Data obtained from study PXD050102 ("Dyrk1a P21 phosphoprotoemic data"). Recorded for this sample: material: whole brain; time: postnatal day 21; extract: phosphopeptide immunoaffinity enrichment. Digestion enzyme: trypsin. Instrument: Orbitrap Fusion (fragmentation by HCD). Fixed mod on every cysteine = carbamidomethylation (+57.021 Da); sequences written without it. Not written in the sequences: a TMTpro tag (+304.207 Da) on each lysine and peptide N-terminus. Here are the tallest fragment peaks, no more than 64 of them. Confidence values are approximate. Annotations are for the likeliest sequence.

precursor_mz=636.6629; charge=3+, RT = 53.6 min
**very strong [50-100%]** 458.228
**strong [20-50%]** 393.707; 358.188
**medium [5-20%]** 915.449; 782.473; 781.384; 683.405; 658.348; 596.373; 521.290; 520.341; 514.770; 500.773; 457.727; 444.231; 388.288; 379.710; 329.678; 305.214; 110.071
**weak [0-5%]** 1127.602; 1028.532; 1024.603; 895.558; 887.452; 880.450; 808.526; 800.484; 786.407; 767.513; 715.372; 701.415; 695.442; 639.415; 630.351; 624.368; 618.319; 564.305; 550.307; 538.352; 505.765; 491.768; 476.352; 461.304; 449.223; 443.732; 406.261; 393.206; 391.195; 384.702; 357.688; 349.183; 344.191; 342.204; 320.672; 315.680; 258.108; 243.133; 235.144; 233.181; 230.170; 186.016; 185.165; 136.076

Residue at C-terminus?
Serine (S).

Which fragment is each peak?
458.228,b(6)(2+)
358.188,b(4)(2+)
393.707,b(5)(2+)
514.770,b(7)(2+)
683.405,y(3)-H3PO4
329.678,b(3)(2+)
520.341,y(2)-H3PO4
521.290,b(2)
782.473,y(4)-H3PO4
110.071,immonium H
596.373,int YK
915.449,b(6)
305.214,cleaved tag
658.348,b(3)
781.384,y(3)
449.223,b(6)-H2O(2+)
136.076,immonium Y
695.442,int VYK
564.305,b(8)(2+)
258.108,int GAE
895.558,y(5)-H3PO4
618.319,y(2)
880.450,y(4)
786.407,b(5)
1028.532,b(7)
715.372,b(4)
349.183,b(4)-H2O(2+)
505.765,b(7)-H2O(2+)
391.195,y(3)(2+)
384.702,b(5)-H2O(2+)
1127.602,b(8)
630.351,a(3)
243.133,int EI
186.016,y(1)
342.204,y(3)-H3PO4(2+)
320.672,b(3)-H2O(2+)
406.261,b(1)
1024.603,y(6)-H3PO4
887.452,a(6)
808.526,int IVYK

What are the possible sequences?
{"TDHGAEIVYKS[Phospho]": 0.99}

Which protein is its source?
Microtubule-associated protein tau (Mapt, P10637), residues 678 to 688.

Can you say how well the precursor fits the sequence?
Calc. m/z 636.6635, error -1.0 ppm.